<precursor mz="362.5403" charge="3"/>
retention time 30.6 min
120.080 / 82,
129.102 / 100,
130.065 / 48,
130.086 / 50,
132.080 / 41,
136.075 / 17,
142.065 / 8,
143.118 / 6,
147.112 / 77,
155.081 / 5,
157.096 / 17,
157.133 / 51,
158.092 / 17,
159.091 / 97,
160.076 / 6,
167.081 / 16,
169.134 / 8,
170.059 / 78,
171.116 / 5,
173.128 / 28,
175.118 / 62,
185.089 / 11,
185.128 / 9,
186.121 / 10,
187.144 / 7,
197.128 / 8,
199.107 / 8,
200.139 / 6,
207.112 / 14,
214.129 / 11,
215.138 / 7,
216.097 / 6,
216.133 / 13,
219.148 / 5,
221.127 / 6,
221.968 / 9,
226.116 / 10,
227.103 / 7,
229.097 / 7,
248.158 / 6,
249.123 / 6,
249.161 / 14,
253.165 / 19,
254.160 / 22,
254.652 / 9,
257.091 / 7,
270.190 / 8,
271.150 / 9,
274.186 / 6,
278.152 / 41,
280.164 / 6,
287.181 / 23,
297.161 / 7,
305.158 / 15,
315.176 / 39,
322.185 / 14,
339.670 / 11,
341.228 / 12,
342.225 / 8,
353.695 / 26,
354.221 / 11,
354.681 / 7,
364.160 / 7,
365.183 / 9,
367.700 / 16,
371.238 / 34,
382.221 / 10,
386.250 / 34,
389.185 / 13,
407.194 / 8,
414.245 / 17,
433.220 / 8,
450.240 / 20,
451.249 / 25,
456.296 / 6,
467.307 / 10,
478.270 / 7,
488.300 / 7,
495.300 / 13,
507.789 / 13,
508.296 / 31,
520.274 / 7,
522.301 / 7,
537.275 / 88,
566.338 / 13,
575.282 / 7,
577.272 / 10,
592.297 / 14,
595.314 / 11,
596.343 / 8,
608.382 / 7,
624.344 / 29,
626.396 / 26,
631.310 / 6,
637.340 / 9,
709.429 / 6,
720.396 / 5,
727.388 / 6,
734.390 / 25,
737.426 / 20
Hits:
1) AIRPQIEMK, 0.99
Chemical formula: C47H84N14O13S | Theoretical neutral mass: 1084.6063 Da | Precursor mass error: -6.6 ppm | Intensity explained: 23% | Bonds covered: 7 of 8 | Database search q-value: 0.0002 | Protein: DNA-dependent protein kinase catalytic subunit (Prkdc, P97313) | Precursor neutral mass: 1084.599 Da | Order taken from the database: P4-Q5
Peaks accounted for: 129.102 y1-H2O; 130.086 y1-NH3; 147.112 y1; 157.133 a2; 171.116 b3++; 185.128 b2; 278.152 y2; 341.228 b3; 389.185 y3-H2O; 407.194 y3; 451.249 y7++; 507.789 y8++; 520.274 y4; 566.338 b5; 631.310 y5-NH3

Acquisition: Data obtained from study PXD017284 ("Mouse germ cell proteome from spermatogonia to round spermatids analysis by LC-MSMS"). Derived from Mus musculus. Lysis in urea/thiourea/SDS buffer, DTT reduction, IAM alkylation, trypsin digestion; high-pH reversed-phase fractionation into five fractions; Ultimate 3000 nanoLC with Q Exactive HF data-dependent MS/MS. Recorded for this sample: material: male germ cells; fraction: fraction 4. Proteolytic enzyme: trypsin. Setup: Q Exactive HF, HCD.